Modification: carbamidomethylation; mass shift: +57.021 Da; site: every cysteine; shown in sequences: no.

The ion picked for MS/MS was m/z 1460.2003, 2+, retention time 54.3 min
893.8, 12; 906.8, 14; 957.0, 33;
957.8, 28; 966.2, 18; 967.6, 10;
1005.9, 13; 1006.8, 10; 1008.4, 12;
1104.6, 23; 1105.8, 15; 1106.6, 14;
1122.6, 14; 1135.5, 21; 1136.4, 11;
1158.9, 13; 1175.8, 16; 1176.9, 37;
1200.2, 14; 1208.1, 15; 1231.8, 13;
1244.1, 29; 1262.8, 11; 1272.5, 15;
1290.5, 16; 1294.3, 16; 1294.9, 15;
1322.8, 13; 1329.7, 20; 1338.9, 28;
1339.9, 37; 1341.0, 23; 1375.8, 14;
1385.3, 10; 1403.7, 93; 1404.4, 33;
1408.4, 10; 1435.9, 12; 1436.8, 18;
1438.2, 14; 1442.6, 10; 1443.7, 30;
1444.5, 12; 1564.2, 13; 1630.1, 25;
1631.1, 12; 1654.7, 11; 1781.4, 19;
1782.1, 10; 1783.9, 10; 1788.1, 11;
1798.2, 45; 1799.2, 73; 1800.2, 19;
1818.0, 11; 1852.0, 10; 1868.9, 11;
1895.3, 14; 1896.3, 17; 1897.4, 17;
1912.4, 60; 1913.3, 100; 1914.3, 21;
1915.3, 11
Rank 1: DFATSELEDNPAYQYAVVRNVLYNK (confidence 0.90)
Mods: none
Molecular formula: C131H195N33O43
Error: -7.7 ppm
Share of listed intensity explained: 27%
Bonds covered: 9 of 24
Source protein: Glucose-6-phosphate isomerase (pgi, P80860)
Protein's organism: Bacillus subtilis
Observed mass: 2918.386 Da
Fragment annotation:
* 906.8 = y7
* 1005.9 = y8
* 1175.8 = y10
* 1338.9 = y11
* 1630.1 = y13
* 1798.2 = y15
* 1912.4 = y16
* 957.0 = y16^2
* 1135.5 = y19^2
* 893.8 = b8
* 1122.6 = b10
* 1158.9 = y10-NH3
* 1435.9 = b13-H2O
* 1436.8 = b13-NH3
* 1104.6 = b10-H2O or y9
* 1006.8 = y8 isotope
* 1631.1 = y13 isotope

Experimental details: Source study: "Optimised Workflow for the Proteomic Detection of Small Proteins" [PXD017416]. The sample was sourced from Bacillus subtilis subsp. subtilis str. 168. Sample conditions: strain: 168 trp+; material: cells (intracellular proteins); extract: Lys-C digest; method: LTQ Orbitrap Elite, CID. Fragmented by CID. MS2 resolution: low (0.5 m/z tolerance).